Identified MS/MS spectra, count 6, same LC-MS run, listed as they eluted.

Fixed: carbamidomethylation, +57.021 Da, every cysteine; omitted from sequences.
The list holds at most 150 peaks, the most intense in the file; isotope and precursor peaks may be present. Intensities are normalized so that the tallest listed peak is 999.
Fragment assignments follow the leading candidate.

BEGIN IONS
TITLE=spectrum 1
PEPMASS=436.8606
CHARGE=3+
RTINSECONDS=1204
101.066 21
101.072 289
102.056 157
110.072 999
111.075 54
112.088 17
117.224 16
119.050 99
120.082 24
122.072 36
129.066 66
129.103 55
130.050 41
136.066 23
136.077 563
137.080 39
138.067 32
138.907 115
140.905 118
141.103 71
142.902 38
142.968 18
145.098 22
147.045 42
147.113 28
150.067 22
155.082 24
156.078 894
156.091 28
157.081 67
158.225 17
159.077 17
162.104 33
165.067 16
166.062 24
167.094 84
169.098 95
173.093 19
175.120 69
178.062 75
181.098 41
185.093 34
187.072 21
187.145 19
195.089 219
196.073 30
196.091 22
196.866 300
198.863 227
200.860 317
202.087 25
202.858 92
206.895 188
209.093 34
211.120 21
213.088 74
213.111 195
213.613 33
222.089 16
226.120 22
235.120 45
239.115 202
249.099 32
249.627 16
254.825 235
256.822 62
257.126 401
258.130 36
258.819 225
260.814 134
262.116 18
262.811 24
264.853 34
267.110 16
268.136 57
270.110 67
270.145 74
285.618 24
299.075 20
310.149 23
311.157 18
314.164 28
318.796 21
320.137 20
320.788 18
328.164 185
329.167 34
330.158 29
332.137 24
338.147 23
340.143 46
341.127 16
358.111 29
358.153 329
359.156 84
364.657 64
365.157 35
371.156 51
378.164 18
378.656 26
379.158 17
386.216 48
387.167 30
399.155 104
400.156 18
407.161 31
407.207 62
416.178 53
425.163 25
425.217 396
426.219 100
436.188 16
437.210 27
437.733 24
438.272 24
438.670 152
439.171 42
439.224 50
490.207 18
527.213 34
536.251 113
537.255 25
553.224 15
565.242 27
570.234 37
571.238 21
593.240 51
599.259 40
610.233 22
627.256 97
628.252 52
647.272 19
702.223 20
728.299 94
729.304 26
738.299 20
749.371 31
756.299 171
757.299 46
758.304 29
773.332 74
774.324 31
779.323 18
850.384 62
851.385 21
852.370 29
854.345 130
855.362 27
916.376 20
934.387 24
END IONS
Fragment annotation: 156.078 -> y1 +H | 257.126 -> y2 +T | 129.066 -> y2^2 | 328.164 -> y3 +A | 425.217 -> y4 +P | 213.111 -> y4^2 | 358.153 -> b3 +YGH | 570.234 -> b5 +PD | 285.618 -> b5^2 | 627.256 -> b6 +G | 756.299 -> b7 +E | 378.656 -> b7^2 | 138.067 -> y1-H2O | 239.115 -> y2-H2O | 310.149 -> y3-H2O | 407.207 -> y4-H2O | 536.251 -> y5-NH3 | 268.136 -> y5-H2O^2 | 934.387 -> y9-NH3 | 340.143 -> b3-H2O | 330.158 -> a3 | 599.259 -> a6 | 728.299 -> a7 | 141.103 -> int. PA-CO | 145.098 -> int. AT-CO | 155.082 -> int. AT-H2O | 159.077 -> int. GE-CO | 167.094 -> int. GH-CO | 169.098 -> int. PA | 173.093 -> int. AT | 185.093 -> int. PD-CO | 187.072 -> int. GE | 195.089 -> int. GH | 213.088 -> int. PD | 226.120 -> int. QP | 235.120 -> int. HP | 270.110 -> int. PDG | 270.145 -> int. PAT | 399.155 -> int. PDGE | 527.213 -> int. PDGEQ | 101.072 -> Imm-Q | 102.056 -> Imm-E | 110.072 -> Imm-H | 136.077 -> Imm-Y | 111.075 -> Imm-H+i | 137.080 -> Imm-Y+i | 157.081 -> y1+i | 196.091 -> int. GH+i | 213.613 -> y4^2+i | 258.130 -> y2+i | 329.167 -> y3+i | 359.156 -> b3+i | 379.158 -> b7^2+i | 400.156 -> int. PDGE+i | 426.219 -> y4+i | 537.255 -> y5-NH3+i | 571.238 -> b5+i | 729.304 -> a7+i | 757.299 -> b7+i | 758.304 -> b7+2i
Candidate peptides: {"YGHPDGEQPATH": 0.99}
Molecular formula: C56H77N17O20
Order taken from the database: Y1-H3, P4-D5

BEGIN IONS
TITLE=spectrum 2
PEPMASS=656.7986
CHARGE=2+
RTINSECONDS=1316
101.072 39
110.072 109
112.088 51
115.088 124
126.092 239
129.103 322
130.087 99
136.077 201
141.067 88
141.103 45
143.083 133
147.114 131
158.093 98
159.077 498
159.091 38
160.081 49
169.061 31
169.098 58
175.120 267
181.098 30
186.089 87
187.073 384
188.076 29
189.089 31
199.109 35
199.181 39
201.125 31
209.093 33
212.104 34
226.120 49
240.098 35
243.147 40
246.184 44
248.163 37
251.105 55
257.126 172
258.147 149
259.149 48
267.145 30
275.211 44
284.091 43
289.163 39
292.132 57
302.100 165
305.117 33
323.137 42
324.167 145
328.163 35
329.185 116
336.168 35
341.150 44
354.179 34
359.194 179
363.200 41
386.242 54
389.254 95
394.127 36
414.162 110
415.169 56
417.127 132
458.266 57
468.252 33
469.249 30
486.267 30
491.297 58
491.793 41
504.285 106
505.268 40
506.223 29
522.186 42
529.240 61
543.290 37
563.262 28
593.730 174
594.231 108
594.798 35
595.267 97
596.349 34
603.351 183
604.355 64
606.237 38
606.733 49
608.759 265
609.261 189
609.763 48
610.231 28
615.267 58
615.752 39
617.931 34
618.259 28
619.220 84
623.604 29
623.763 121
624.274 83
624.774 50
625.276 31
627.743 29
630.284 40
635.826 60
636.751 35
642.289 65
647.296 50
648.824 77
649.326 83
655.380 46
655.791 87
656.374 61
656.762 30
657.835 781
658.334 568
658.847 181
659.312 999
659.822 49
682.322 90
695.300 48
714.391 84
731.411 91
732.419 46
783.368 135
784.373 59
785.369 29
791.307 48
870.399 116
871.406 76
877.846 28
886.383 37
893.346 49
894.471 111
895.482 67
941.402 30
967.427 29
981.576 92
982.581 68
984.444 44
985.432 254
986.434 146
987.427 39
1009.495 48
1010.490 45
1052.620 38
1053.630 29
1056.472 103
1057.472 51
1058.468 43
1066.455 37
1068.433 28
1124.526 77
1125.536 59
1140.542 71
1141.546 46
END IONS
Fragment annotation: 147.114 -> y1 +K | 275.211 -> y2 +K | 389.254 -> y3 +N | 504.285 -> y4 +D | 603.351 -> y5 +V | 731.411 -> y6 +Q | 894.471 -> y7 +Y | 1009.495 -> y8 +D | 1124.526 -> y9 +D | 187.073 -> b2 +DA | 302.100 -> b3 +D | 417.127 -> b4 +D | 129.103 -> y1-H2O | 130.087 -> y1-NH3 | 486.267 -> y4-H2O | 714.391 -> y6-NH3 | 169.061 -> b2-H2O | 284.091 -> b3-H2O | 159.077 -> a2 | 647.296 -> prec-NH3^2 | 394.127 -> int. DDY | 522.186 -> int. DDYQ | 101.072 -> Imm-Q | 136.077 -> Imm-Y | 160.081 -> a2+i | 188.076 -> b2+i | 604.355 -> y5+i | 732.419 -> y6+i | 895.482 -> y7+i | 1010.490 -> y8+i | 1125.536 -> y9+i
Candidate peptides: {"DADDYQVDNKK picked at isotope +2": 0.90}
Molecular formula: C54H83N15O23
Order taken from the database: D1-A2

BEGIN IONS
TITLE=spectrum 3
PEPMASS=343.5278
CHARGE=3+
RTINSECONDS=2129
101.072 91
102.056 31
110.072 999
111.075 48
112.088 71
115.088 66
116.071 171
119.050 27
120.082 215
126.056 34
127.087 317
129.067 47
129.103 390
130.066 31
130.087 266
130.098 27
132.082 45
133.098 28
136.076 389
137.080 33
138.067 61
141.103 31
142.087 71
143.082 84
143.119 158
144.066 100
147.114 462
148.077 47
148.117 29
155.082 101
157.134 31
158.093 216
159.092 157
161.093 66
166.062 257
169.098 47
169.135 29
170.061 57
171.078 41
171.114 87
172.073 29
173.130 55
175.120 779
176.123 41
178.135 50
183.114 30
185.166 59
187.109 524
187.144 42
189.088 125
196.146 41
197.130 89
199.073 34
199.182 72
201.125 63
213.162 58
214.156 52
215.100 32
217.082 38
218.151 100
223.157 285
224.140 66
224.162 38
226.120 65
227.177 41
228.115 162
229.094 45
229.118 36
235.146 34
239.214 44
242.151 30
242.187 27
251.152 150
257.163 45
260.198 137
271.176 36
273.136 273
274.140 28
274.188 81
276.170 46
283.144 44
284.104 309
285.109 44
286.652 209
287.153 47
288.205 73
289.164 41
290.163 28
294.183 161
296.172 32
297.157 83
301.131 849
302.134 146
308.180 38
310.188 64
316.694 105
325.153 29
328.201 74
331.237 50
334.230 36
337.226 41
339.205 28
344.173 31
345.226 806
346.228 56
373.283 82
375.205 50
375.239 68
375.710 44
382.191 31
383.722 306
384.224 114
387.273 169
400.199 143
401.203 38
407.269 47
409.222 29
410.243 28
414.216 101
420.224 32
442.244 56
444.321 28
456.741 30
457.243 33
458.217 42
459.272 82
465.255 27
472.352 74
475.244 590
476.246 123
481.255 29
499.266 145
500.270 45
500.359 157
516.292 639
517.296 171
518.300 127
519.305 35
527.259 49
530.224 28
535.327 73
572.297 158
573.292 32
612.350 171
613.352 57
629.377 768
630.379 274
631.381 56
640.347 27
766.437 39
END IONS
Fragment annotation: 175.120 -> y1 +R | 288.205 -> y2 +I | 345.226 -> y3 +G | 459.272 -> y4 +N | 516.292 -> y5 +G | 629.377 -> y6 +I | 766.437 -> y7 +H | 383.722 -> y7^2 | 465.255 -> y8^2 +Y | 400.199 -> b3 +VYH | 158.093 -> y1-NH3 | 271.176 -> y2-NH3 | 328.201 -> y3-NH3 | 442.244 -> y4-NH3 | 499.266 -> y5-NH3 | 612.350 -> y6-NH3 | 375.205 -> y7-NH3^2 | 456.741 -> y8-NH3^2 | 382.191 -> b3-H2O | 235.146 -> a2 | 229.094 -> int. GNG | 414.216 -> int. YHI | 110.072 -> Imm-H | 112.088 -> Imm-R-NH3 | 136.076 -> Imm-Y | 111.075 -> Imm-H+i | 137.080 -> Imm-Y+i | 176.123 -> y1+i | 346.228 -> y3+i | 375.710 -> y7-NH3^2+i | 384.224 -> y7^2+i | 401.203 -> b3+i | 457.243 -> y8-NH3^2+i | 500.270 -> y5-NH3+i | 517.296 -> y5+i | 613.352 -> y6-NH3+i | 630.379 -> y6+i | 631.381 -> y6+2i
Candidate peptides: {"VYHIGNGIR": 0.99}
Molecular formula: C46H73N15O12
Order taken from the database: none

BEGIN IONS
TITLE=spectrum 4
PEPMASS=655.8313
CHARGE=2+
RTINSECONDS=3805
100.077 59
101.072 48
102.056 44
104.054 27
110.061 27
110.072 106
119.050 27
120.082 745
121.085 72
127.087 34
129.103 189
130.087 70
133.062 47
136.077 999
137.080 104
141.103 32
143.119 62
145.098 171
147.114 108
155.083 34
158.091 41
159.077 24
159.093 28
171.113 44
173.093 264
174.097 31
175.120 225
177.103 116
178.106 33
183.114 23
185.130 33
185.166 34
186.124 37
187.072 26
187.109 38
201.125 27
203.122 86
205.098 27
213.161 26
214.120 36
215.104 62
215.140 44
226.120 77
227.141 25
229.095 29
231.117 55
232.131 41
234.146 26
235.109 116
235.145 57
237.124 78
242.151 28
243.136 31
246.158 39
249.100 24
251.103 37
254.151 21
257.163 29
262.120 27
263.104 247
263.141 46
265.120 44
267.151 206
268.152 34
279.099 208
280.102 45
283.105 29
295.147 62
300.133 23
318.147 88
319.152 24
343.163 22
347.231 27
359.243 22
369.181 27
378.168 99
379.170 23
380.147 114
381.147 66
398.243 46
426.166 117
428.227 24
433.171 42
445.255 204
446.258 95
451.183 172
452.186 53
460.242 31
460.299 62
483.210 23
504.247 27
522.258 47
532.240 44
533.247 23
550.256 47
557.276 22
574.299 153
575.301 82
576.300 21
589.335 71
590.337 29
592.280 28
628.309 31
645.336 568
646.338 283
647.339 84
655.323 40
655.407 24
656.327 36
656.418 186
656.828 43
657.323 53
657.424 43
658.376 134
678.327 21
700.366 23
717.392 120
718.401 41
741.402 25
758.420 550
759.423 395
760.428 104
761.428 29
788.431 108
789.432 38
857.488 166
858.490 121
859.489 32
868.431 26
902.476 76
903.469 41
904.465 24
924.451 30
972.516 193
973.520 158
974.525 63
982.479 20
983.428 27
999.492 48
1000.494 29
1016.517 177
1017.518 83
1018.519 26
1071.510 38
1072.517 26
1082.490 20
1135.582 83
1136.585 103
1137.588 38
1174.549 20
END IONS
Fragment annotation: 175.120 -> y1 +R | 246.158 -> y2 +A | 359.243 -> y3 +L | 589.335 -> y5 +ET | 717.392 -> y6 +Q | 788.431 -> y7 +A | 902.476 -> y8 +N | 1016.517 -> y9 +N | 295.147 -> b2 +FF | 158.091 -> y1-NH3 | 700.366 -> y6-NH3 | 999.492 -> y9-NH3 | 267.151 -> a2 | 300.133 -> int. NNA | 101.072 -> Imm-Q | 102.056 -> Imm-E | 120.082 -> Imm-F | 121.085 -> Imm-F+i | 268.152 -> a2+i | 590.337 -> y5+i | 718.401 -> y6+i | 789.432 -> y7+i | 1000.494 -> y9-NH3+i | 1017.518 -> y9+i | 1018.519 -> y9+2i
Candidate peptides: {"FFNNAQETLAR": 0.95}
Molecular formula: C58H87N17O18
Order taken from the database: E7-T8

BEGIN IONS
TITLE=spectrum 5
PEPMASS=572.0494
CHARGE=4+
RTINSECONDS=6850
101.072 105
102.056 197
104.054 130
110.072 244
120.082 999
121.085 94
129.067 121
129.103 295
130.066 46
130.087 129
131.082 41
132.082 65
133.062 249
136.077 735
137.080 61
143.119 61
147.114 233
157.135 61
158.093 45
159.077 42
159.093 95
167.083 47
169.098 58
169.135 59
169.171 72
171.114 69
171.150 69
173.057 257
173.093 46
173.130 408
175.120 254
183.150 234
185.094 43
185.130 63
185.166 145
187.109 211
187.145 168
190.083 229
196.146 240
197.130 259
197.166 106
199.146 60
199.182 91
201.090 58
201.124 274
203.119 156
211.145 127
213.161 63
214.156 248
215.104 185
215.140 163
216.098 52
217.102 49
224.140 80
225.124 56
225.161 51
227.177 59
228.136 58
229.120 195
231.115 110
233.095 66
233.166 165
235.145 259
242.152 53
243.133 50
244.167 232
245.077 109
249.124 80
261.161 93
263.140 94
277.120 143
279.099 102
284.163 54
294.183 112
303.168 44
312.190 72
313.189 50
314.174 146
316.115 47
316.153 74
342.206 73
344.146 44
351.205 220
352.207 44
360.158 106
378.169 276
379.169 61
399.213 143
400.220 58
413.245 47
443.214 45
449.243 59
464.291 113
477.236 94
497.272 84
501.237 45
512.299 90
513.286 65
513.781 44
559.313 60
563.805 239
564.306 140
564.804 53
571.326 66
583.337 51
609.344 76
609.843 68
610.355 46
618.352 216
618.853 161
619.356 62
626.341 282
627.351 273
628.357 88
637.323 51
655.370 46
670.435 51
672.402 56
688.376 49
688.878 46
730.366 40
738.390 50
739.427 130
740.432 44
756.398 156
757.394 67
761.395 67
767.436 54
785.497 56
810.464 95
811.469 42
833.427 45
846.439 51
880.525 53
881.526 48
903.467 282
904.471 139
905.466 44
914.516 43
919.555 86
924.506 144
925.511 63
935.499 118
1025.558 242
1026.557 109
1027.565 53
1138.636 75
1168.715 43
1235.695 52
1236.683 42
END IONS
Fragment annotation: 175.120 -> y1 +R | 399.213 -> y3 +SH | 512.299 -> y4 +L | 626.341 -> y5 +N | 739.427 -> y6 +I | 810.464 -> y7 +A | 924.506 -> y8 +N | 1025.558 -> y9 +T | 513.286 -> y9^2 | 1138.636 -> y10 +L | 1235.695 -> y11 +P | 618.352 -> y11^2 | 263.140 -> b2 +VY | 378.169 -> b3 +D | 477.236 -> b4 +V | 158.093 -> y1-NH3 | 609.344 -> y11-H2O^2 | 688.376 -> y13-H2O^2 | 360.158 -> b3-H2O | 235.145 -> a2 | 449.243 -> a4 | 314.174 -> int. DVV | 316.115 -> int. DEA | 344.146 -> int. VDE | 400.220 -> int. LTNA | 413.245 -> int. TPLT | 443.214 -> int. VVDE | 497.272 -> int. PLTNA | 102.056 -> Imm-E | 110.072 -> Imm-H | 136.077 -> Imm-Y | 137.080 -> Imm-Y+i | 379.169 -> b3+i | 609.843 -> y11-H2O^2+i | 618.853 -> y11^2+i | 619.356 -> y11^2+2i | 688.878 -> y13-H2O^2+i | 740.432 -> y6+i | 811.469 -> y7+i | 925.511 -> y8+i | 1026.557 -> y9+i | 1027.565 -> y9+2i
Candidate peptides: {"VYDVVDEAGTPLTNAINLSHR picked at isotope +1": 0.99}
Molecular formula: C99H158N28O34
Order taken from the database: V1-Y2, V5-T10, S19-H20

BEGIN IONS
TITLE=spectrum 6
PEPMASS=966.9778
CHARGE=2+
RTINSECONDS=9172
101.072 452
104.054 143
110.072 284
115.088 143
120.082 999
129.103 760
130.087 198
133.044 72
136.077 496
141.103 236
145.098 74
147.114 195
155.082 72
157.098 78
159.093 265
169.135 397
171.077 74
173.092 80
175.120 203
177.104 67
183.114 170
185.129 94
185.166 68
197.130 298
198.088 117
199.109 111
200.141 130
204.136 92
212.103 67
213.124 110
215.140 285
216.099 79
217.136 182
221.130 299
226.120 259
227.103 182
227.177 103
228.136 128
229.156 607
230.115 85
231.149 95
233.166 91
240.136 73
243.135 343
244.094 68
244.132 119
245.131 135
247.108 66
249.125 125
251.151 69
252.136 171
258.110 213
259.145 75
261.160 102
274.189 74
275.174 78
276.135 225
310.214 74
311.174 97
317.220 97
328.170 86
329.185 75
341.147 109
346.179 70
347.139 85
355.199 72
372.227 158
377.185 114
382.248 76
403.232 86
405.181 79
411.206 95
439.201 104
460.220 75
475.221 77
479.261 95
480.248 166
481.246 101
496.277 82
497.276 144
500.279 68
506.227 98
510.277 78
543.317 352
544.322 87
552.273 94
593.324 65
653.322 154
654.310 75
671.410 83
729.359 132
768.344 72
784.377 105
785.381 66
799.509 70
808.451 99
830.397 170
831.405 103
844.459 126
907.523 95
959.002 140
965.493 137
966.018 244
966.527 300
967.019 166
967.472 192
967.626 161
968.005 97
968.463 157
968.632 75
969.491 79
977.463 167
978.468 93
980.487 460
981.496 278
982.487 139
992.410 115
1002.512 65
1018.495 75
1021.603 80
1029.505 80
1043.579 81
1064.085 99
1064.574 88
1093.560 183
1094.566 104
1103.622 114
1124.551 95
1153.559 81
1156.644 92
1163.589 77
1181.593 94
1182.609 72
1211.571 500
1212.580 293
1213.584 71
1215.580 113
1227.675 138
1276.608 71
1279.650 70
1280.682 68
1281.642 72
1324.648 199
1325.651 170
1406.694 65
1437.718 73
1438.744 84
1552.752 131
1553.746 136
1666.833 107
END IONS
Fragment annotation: 147.114 -> y1 +K | 552.273 -> y5 | 653.322 -> y6 +T | 784.377 -> y7 +M | 980.487 -> y9 +PV | 1093.560 -> y10 +L | 1279.650 -> y11 +W | 249.125 -> b2 +TF | 377.185 -> b3 +Q | 506.227 -> b4 +E | 129.103 -> y1-H2O | 130.087 -> y1-NH3 | 1666.833 -> y14-NH3 | 221.130 -> a2 | 310.214 -> int. LPV | 328.170 -> int. PVM | 405.181 -> int. FQE | 101.072 -> Imm-Q | 104.054 -> Imm-M | 120.082 -> Imm-F | 136.077 -> Imm-Y | 159.093 -> Imm-W | 785.381 -> y7+i | 981.496 -> y9+i | 1094.566 -> y10+i
Candidate peptides: {"TFQEFWLPVMTANGYK picked at isotope +1": 0.90}
Molecular formula: C92H130N20O24S
Order taken from the database: T1-F2, P8-V9, A12-Y15

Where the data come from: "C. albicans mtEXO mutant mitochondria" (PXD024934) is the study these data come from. Sample organism: Candida albicans. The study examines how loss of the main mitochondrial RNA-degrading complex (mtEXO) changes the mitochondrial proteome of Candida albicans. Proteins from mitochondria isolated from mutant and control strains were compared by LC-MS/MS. The sample was digested using trypsin. Acquisition details: instrument LTQ Orbitrap Elite, fragmentation HCD.